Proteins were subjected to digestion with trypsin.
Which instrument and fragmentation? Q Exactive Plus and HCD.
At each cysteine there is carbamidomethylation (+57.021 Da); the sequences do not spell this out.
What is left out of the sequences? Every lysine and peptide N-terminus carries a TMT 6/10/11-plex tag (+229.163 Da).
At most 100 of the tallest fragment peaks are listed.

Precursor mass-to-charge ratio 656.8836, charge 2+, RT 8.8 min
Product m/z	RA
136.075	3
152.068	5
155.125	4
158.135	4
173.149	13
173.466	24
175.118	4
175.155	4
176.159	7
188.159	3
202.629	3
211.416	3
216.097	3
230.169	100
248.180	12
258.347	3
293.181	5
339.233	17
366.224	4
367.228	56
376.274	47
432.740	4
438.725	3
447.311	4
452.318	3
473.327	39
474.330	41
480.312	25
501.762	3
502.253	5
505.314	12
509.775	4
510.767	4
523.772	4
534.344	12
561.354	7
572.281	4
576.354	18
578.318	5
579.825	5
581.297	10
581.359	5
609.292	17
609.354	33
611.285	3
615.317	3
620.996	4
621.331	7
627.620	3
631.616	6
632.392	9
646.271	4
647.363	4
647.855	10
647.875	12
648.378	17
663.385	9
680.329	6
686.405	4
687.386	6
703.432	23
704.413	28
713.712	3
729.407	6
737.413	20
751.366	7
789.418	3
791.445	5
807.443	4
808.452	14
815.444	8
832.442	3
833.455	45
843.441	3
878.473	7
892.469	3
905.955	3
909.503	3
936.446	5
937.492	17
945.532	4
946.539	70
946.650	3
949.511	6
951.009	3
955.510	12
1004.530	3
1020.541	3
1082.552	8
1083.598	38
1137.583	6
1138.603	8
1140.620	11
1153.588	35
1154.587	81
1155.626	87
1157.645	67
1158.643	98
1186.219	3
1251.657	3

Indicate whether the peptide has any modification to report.
No, there is none to report.

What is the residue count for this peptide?
It contains 7 residues.

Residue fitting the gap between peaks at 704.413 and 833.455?
The gap equals 129.042 and corresponds to glutamate (E), which has a residue mass of 129.043.

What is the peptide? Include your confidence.
1. HLEQAEK (99%)

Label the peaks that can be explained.
ion	m/z
whole tag	230.169
a1	339.233
b1	367.228
y1	376.274
a2	452.318
b2	480.312
y2	505.314
y3	576.354
a3	581.359
b3	609.354
precursor-18^2+	647.875
precursor-18^2+ M+1	648.378
y4-18	686.405
y4-17	687.386
y4	704.413
b4	737.413
b5	808.452
y5-18	815.444
y5	833.455
a6	909.503
b6	937.492
y6	946.539